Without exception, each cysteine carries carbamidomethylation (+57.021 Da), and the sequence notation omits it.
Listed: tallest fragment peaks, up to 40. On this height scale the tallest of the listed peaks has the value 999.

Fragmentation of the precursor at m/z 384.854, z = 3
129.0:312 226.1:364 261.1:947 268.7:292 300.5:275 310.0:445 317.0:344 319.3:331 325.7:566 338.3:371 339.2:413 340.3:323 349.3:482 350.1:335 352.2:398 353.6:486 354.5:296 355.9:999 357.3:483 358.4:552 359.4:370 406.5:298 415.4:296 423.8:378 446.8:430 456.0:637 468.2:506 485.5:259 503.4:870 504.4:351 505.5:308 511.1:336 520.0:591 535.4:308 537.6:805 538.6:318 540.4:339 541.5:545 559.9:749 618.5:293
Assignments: 503.4 -> y(3), 325.7 -> b(5)(2+), 352.2 -> parent-H3PO4(3+), 504.4 -> y(3)+i
Possible peptides:
1) RKAT(ph)LFT(ph)R [leaning, 75%]
Observed mass: 1151.540 Da

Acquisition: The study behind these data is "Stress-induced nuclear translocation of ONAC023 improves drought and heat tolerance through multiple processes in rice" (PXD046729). Species sampled: Oryza sativa. Sample details: strain: Zhonghua 11 (japonica); material: seedlings; extract: anti-FLAG immunoprecipitation, in-gel trypsin digest. The instrument used was LTQ Orbitrap Velos. Fragments were measured at unit resolution, so match them within 0.5 m/z.